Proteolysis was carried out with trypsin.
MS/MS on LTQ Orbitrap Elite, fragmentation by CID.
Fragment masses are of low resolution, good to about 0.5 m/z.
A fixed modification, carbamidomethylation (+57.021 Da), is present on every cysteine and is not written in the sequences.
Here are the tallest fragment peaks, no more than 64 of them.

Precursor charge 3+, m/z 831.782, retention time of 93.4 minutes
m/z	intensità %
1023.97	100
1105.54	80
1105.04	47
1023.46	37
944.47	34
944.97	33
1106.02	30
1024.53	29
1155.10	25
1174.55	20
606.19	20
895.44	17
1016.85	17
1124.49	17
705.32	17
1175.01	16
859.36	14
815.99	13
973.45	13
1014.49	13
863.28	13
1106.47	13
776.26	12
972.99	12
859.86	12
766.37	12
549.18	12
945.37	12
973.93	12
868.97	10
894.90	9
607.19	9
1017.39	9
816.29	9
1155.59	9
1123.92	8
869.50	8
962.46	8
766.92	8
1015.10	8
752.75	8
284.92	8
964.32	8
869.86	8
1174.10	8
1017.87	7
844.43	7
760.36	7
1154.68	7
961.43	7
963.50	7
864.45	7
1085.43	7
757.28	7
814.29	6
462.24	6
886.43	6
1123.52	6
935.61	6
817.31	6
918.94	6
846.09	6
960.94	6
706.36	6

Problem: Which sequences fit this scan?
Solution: NAVYPIVPGHEIAGIVSAVGSDVTK
Conf.: 99%

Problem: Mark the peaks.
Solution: b(3) = 284.92 | y(4) = 462.24 | y(5) = 549.18 | y(6) = 606.19 | y(6) isotope = 607.19 | y(7) = 705.32 | y(7) isotope = 706.36 | b(7) = 757.28 | b(15)^2 = 766.37 | y(8) = 776.26 | b(16)^2 = 815.99 | b(17)^2 = 859.36 | y(9) = 863.28 | y(9) isotope = 864.45 | y(18)^2 = 868.97 | b(18)^2 = 895.44 | b(19)-H2O^2 = 935.61 | b(19)^2 = 944.47 | y(10) = 962.46 | b(20)^2 = 973.45 | y(21)-H2O^2 = 1014.49 | b(21)^2 = 1016.85 | y(21)^2 = 1023.97 | y(22)^2 = 1105.54 | b(23)^2 = 1123.92 | y(23)^2 = 1155.10 | b(24)^2 = 1174.55

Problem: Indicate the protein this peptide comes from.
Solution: Hydroxyacid dehydrogenase (A4U53_29325, A0A179BFI0, Rhizobium leguminosarum), residues 54 to 78; number of other genes with the same peptide: 6.

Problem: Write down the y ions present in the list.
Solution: y4, y5, y6, y7, y8, y9, y10, y18, y21, y22 and y23.

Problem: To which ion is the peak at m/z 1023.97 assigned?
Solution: The annotation at m/z 1023.97 is y(21)^2, which stands for the last 21 residues (PIVPGHEIAGIVSAVGSDVTK), charge 2+.